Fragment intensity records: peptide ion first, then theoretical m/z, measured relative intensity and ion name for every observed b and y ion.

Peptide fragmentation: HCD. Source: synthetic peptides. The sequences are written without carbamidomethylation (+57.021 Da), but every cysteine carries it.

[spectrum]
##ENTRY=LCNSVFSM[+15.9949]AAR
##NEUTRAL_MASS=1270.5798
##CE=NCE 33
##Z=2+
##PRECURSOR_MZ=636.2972
	(175.119,38) = y1
	(551.261,34) = y5
	(698.329,100) = y6
	(797.397,35) = y7
	(884.429,44) = y8
	(998.472,98) = y9

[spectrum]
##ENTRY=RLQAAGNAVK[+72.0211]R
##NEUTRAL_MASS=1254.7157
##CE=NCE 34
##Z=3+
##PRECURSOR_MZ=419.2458
	(175.119,61) = y1
	(199.629,8) = b3²⁺
	(235.148,8) = b4²⁺
	(270.192,11) = b2
	(270.666,4) = b5²⁺
	(273.174,6) = y4²⁺
	(375.235,70) = y2
	(398.251,35) = b3
	(469.288,66) = b4
	(474.303,50) = y3
	(540.325,21) = b5
	(545.341,100) = y4
	(597.347,32) = b6
	(659.383,15) = y5
	(711.390,30) = b7
	(716.405,24) = y6
	(782.427,8) = b8

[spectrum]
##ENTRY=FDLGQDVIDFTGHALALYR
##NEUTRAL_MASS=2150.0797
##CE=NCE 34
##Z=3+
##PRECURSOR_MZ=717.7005
	(175.119,20) = y1
	(263.103,87) = b2
	(338.182,14) = y2
	(376.187,9) = b3
	(422.245,12) = y7²⁺
	(433.208,5) = b4
	(450.756,10) = y8²⁺
	(451.266,18) = y3
	(501.280,15) = y9²⁺
	(522.303,29) = y4
	(561.267,3) = b5
	(574.814,22) = y10²⁺
	(632.328,32) = y11²⁺
	(635.388,29) = y5
	(676.294,3) = b6
	(688.870,35) = y12²⁺
	(706.425,51) = y6
	(738.404,19) = y13²⁺
	(775.362,2) = b7
	(795.917,24) = y14²⁺
	(843.484,28) = y7
	(859.947,3) = y15²⁺
	(888.446,24) = b8
	(888.457,24) = y16²⁺
	(900.505,73) = y8
	(944.999,4) = y17²⁺
	(1001.553,67) = y9
	(1148.621,55) = y10
	(1251.589,2) = b11
	(1263.648,100) = y11
	(1376.732,55) = y12
	(1475.801,8) = y13
	(1590.828,10) = y14

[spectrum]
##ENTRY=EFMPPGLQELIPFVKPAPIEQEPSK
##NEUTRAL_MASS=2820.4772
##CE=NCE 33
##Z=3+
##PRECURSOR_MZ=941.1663
	(147.113,10) = y1
	(234.145,4) = y2
	(277.118,40) = b2
	(331.198,25) = y3
	(359.174,2) = y6²⁺
	(408.159,4) = b3
	(460.240,4) = y4
	(464.243,14) = y8²⁺
	(499.761,2) = y9²⁺
	(505.212,1) = b4
	(548.288,7) = y10²⁺
	(588.299,8) = y5
	(612.335,8) = y11²⁺
	(717.341,8) = y6
	(735.404,30) = y13²⁺
	(772.370,1) = b7
	(783.930,8) = y14²⁺
	(830.425,2) = y7
	(840.472,1) = y15²⁺
	(927.478,35) = y8
	(961.535,3) = y17²⁺
	(996.537,1) = b18²⁺
	(998.515,7) = y9
	(1025.565,2) = y18²⁺
	(1095.568,100) = y10
	(1110.617,1) = y20²⁺
	(1159.144,9) = y21²⁺
	(1207.670,28) = y22²⁺
	(1223.663,15) = y11
	(1255.639,2) = b11
	(1322.731,4) = y12
	(1469.800,2) = y13
	(1566.853,40) = y14
	(1679.937,4) = y15
	(1793.021,2) = y16

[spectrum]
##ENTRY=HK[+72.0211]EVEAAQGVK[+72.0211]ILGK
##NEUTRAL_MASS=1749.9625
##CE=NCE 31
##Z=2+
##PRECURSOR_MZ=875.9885
	(147.113,68) = y1
	(204.134,72) = y2
	(317.218,93) = y3
	(338.182,100) = b2
	(430.302,37) = y4
	(467.225,28) = b3
	(493.306,2) = y9²⁺
	(511.749,27) = b9²⁺
	(561.283,9) = b10²⁺
	(566.293,25) = b4
	(630.419,21) = y5
	(661.341,2) = b11²⁺
	(695.336,94) = b5
	(717.883,13) = b12²⁺
	(766.373,12) = b6
	(774.425,5) = b13²⁺
	(786.508,18) = y7
	(837.410,18) = b7
	(965.469,19) = b8
	(985.604,25) = y9
	(1022.490,5) = b9
	(1056.641,25) = y10
	(1121.559,41) = b10
	(1185.684,8) = y11
	(1284.752,11) = y12
	(1321.675,9) = b11
	(1413.795,47) = y13
	(1547.843,6) = b13
	(1613.911,2) = y14

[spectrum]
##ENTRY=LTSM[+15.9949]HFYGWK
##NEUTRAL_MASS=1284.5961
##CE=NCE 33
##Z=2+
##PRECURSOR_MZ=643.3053
	(147.113,100) = y1
	(215.139,26) = b2
	(333.192,13) = y2
	(390.214,25) = y3
	(419.206,25) = y6²⁺
	(492.723,15) = y7²⁺
	(536.239,25) = y8²⁺
	(553.277,34) = y4
	(586.763,27) = y9²⁺
	(700.345,35) = y5
	(837.404,29) = y6
	(896.397,9) = b7
	(984.440,9) = y7
	(1071.472,27) = y8

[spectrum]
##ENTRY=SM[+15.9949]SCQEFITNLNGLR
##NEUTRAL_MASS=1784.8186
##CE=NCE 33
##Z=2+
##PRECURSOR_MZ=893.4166
	(175.119,24) = y1
	(235.075,45) = b2
	(288.203,3) = y2
	(322.107,16) = b3
	(345.224,18) = y3
	(459.267,26) = y4
	(572.352,16) = y5
	(686.394,31) = y6
	(787.442,100) = y7
	(900.526,65) = y8
	(1047.595,81) = y9
	(1176.637,59) = y10
	(1304.696,35) = y11

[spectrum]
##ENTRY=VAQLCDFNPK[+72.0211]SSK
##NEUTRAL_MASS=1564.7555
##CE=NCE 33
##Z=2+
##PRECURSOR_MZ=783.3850
	(147.113,7) = y1
	(171.113,25) = b2
	(234.145,12) = y2
	(299.171,71) = b3
	(321.177,21) = y3
	(412.255,8) = b4
	(521.293,6) = y4
	(618.346,100) = y5
	(732.389,27) = y6
	(879.457,29) = y7
	(994.484,44) = y8